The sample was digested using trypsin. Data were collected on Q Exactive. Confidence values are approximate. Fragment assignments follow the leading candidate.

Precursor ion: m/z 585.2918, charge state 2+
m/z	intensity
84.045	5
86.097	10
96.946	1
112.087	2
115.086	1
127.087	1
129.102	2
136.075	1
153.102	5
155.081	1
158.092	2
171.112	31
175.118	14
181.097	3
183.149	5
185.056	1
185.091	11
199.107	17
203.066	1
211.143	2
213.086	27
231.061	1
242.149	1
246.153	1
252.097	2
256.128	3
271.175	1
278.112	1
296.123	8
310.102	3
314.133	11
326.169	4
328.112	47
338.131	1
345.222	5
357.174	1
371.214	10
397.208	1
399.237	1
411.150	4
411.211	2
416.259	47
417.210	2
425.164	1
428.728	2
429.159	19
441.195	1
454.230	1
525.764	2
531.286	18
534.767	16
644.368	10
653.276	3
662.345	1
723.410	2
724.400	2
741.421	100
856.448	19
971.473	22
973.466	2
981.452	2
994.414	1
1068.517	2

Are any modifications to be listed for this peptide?
No, nothing to report.

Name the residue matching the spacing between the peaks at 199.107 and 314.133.
Peak-to-peak difference 115.026; matches aspartate (D), residue mass 115.027.

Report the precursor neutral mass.
Result 1168.569 Da; calc: (m/z − 1.00728) × 2.

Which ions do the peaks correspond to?
y1 (175.118), y3 (345.222), y4 (416.259), y5 (531.286), y6 (644.368), y7 (741.421), y7 2+ (371.214), y8 (856.448), y8 2+ (428.728), y9 (971.473), y10 (1068.517), y10 2+ (534.767), b2 (199.107), b3 (314.133), b4 (429.159), y1-NH3 (158.092), y2-NH3 (271.175), y4-NH3 (399.237), y7-H2O (723.410), y7-NH3 (724.400), y10-H2O 2+ (525.764), b2-H2O (181.097), b3-H2O (296.123), b4-H2O (411.150), a2 (171.112), int PL-CO (183.149), int PD-CO (185.091), int DD-CO (203.066), int PL (211.143), int PD (213.086), int DD (231.061), int AGL (242.149), int DPL (326.169), int PDD (328.112), int LDAG (357.174), int PLDA (397.208), int PDDP (425.164), int DDPL (441.195), int PLDAG (454.230), int PDDPLD (653.276), imm. L/I (86.097), imm. R-NH3 (112.087)

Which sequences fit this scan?
1) TPDDPLDAGLR (prob. 99%)